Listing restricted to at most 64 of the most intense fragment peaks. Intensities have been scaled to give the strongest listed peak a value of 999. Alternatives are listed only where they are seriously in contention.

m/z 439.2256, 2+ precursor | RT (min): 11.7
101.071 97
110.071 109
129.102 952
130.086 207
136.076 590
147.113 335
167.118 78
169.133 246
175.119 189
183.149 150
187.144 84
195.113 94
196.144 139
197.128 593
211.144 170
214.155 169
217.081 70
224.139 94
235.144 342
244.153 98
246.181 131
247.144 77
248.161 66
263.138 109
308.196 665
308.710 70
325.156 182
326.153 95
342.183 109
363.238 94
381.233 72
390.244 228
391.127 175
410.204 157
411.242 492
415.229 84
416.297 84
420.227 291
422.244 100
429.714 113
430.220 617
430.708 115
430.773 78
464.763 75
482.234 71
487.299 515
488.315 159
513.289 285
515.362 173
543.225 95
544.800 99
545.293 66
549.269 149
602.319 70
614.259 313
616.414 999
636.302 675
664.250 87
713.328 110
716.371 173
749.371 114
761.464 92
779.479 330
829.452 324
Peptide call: QLSECAVK 75% or QISECAVK 20%
Marked peaks, assuming the first:
y1	147.113
y2	246.181
y4	420.227
y5	549.269
y6	636.302
y1-H2O	129.102
y1-NH3	130.086
b2-H2O	224.139
b5-H2O	543.225
b6-H2O	614.259
b7-H2O	713.328
a1	101.071
a2	214.155
precursor-H2O^2	430.220
precursor-NH3^2	430.708
internal-SECA	391.127
Probably mixed in: KYPVLNDPSKR, 3+, precursor 439.58. Ions: y1 175.119, y3 390.244, y4 487.299, y6 716.371, y7 829.452

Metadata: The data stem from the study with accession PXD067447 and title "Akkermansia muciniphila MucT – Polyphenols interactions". The sample comes from Akkermansia muciniphila ATCC BAA-835. Sample conditions: strain: MucT (ATCC BAA-835); material: cells; medium: basal medium; treatment: vehicle control; time: 21 h. Digestion protease: trypsin. Fragmentation: HCD; instrument: Orbitrap Exploris 480.